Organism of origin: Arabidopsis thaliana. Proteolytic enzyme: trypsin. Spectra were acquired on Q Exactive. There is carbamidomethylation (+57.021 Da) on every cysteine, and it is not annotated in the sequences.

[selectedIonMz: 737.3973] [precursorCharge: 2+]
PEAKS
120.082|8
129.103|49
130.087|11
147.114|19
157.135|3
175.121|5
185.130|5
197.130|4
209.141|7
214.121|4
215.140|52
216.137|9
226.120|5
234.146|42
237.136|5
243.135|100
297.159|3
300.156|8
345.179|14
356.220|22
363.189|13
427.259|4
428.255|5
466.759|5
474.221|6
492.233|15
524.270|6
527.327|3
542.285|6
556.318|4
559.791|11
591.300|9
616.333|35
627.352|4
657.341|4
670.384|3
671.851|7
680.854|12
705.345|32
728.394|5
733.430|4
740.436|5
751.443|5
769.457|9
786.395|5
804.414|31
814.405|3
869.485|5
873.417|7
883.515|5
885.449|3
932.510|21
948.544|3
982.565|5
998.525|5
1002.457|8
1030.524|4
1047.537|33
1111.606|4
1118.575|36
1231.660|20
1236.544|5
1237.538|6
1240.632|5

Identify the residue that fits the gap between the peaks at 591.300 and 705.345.
The gap equals 114.045 and corresponds to asparagine (N), which has a residue mass of 114.043.

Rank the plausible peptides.
1. LELADKVNVEESK (prob. 99%)

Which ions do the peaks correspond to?
147.114 is y1+ +K, 234.146 is y2+ +S, 363.189 is y3+ +E, 492.233 is y4+ +E, 591.300 is y5+ +V, 705.345 is y6+ +N, 804.414 is y7+ +V, 932.510 is y8+ +K, 466.759 is y8++, 1047.537 is y9+ +D, 524.270 is y9++, 1118.575 is y10+ +A, 559.791 is y10++, 1231.660 is y11+ +L, 616.333 is y11++, 680.854 is y12++ +E, 243.135 is b2+ +LE, 356.220 is b3+ +L, 427.259 is b4+ +A, 542.285 is b5+ +D, 670.384 is b6+ +K, 769.457 is b7+ +V, 982.565 is b9+ +NV, 1111.606 is b10+ +E, 129.103 is y1-H2O+, 130.087 is y1-NH3+, 216.137 is y2-H2O+, 345.179 is y3-H2O+, 474.221 is y4-H2O+, 671.851 is y12-H2O++, 751.443 is b7-H2O+, 215.140 is a2+, 728.394 is precursor-H2O++, 157.135 is int. LA-CO, 185.130 is int. LA, 214.121 is int. VN, 300.156 is int. LAD, 428.255 is int. LADK

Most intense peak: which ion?
Peak m/z 243.135 -> b2+: the first 2 residues (LE), charge 1+.